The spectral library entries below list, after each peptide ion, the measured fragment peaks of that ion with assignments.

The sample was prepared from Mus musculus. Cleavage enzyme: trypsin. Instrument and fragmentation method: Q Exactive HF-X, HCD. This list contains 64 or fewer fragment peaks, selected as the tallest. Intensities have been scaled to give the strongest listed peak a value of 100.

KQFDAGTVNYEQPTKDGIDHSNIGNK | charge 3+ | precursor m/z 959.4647
```text
199.107 , 3.6 = internal PT
205.097 , 6.4
222.124 , 10.9
239.150 , 26.1 = b2-H2O
240.133 , 29.7 = b2-NH3
257.160 , 15.7 = b2
261.155 , 8.5 = y2
318.177 , 27.2 = y3
327.201 , 7.2 = internal PTK
374.135 , 3.6
386.217 , 4.4 = b3-H2O
387.202 , 4.8 = b3-NH3
391.159 , 5.0 = internal QFD
404.229 , 12.0 = b3
407.153 , 3.1 = internal NYE
431.261 , 11.5 = y4
442.228 , 3.4 = internal PTKD
473.247 , 2.9
481.239 , 3.4 = b9²⁺
519.255 , 24.2 = b4
545.306 , 10.2 = y5
546.336 , 5.0
573.272 , 5.6 = b5-NH3
590.294 , 11.7 = b5
612.328 , 3.3
632.335 , 15.3 = y6
642.312 , 3.3
647.311 , 5.0 = b6
649.332 , 4.5 = y12²⁺
739.867 , 8.8 = y14-NH3²⁺
748.375 , 41.1
769.394 , 45.6 = y7
803.897 , 21.2 = y15-NH3²⁺
884.420 , 18.4 = y8
887.083 , 40.1
931.444 , 100.0 = b17-H2O²⁺
1015.486 , 14.4 = y18²⁺
1054.519 , 45.5 = y10
1054.997 , 13.6
1065.510 , 11.6
1144.054 , 26.0 = y21²⁺
1169.551 , 22.7 = y11
1179.578 , 31.4 = y22²⁺
1228.574 , 10.4 = y23-NH3²⁺
1237.086 , 19.9 = y23²⁺
1253.578 , 24.1 = b11
1310.603 , 52.3 = y24²⁺
1366.632 , 23.3
1381.639 , 24.7 = b12
1477.748 , 6.7 = y14-H2O
1478.729 , 11.6 = y14-NH3
1495.752 , 45.0 = y14
1566.682 , 3.8
1579.713 , 2.6
1589.729 , 4.5
1606.777 , 8.1 = y15-NH3
1623.791 , 3.9 = y15
1752.814 , 4.3
1851.809 , 3.6
1915.896 , 2.0 = y17
1916.861 , 2.6
2029.923 , 3.0
```
Conf.: 99%

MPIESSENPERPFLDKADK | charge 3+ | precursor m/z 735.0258
```text
155.082 , 16.2
173.128 , 11.6
175.119 , 29.6
183.149 , 65.6 = internal PI-CO
185.128 , 15.0
187.144 , 63.5
200.139 , 15.1 = internal KA
201.105 , 22.1 = a2
211.144 , 26.1 = internal PI
215.139 , 29.8
229.100 , 16.1 = b2
262.139 , 19.8 = y2
329.182 , 17.3
333.177 , 18.5 = y3
340.187 , 17.1 = internal PIE
342.184 , 32.5 = b3
388.292 , 8.2
409.179 , 6.2
420.244 , 5.9
427.219 , 4.9 = internal PIES
461.271 , 25.7 = y4
471.227 , 12.5 = b4
505.234 , 5.7
523.226 , 8.1
541.759 , 4.6
576.297 , 7.4 = y5
579.286 , 4.7
592.269 , 12.3
659.858 , 11.1
675.334 , 11.7
691.348 , 49.0 = y18³⁺
858.406 , 24.4
866.929 , 55.0 = y15²⁺
880.479 , 24.1
880.983 , 44.1
931.450 , 100.0 = y16²⁺
987.994 , 56.3 = y17²⁺
994.550 , 47.8
1004.465 , 13.4
1011.443 , 12.9
1036.519 , 42.0 = y18²⁺
1129.527 , 6.8
1272.576 , 4.9
1315.676 , 5.7
1339.678 , 3.6
1400.663 , 3.0
1401.632 , 9.8
1514.689 , 4.6 = b13
1601.745 , 3.2
```
Conf.: 99%

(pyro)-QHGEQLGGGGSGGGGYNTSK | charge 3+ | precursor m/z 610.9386
```text
129.066 , 22.8
129.102 , 35.6 = y1-H2O
136.076 , 22.5 = immonium Y
147.113 , 22.9 = y1
175.119 , 28.4
188.071 , 20.2
215.139 , 55.7
233.092 , 29.4
234.145 , 17.0 = y2
243.133 , 28.4
249.098 , 13.0 = b2
298.117 , 13.2
326.112 , 14.8
327.208 , 14.0
335.192 , 9.6 = y3
343.234 , 43.2
344.123 , 23.9
412.219 , 9.6
435.162 , 17.6 = b4
439.144 , 12.1
443.191 , 7.4
449.233 , 13.8 = y4
452.188 , 7.7 = internal HGEQ
503.258 , 11.1
543.294 , 13.5
546.336 , 13.0
563.219 , 59.0 = b5
568.255 , 9.8
653.409 , 26.0
676.303 , 23.0 = b6
729.849 , 39.9
783.362 , 25.5 = y8
794.370 , 100.0
840.385 , 30.8 = y9
851.394 , 40.8
858.891 , 51.6
904.389 , 9.4 = b10
921.428 , 9.9
921.923 , 14.3
953.923 , 9.1
954.423 , 15.6
1032.491 , 2.0
1041.468 , 2.5
1068.432 , 2.6
1086.480 , 2.3
1098.471 , 2.7 = y13
1134.499 , 2.9
1137.477 , 3.0
1155.471 , 3.8
1156.468 , 4.1
1214.545 , 2.1
1413.614 , 2.1
```
Conf.: 99%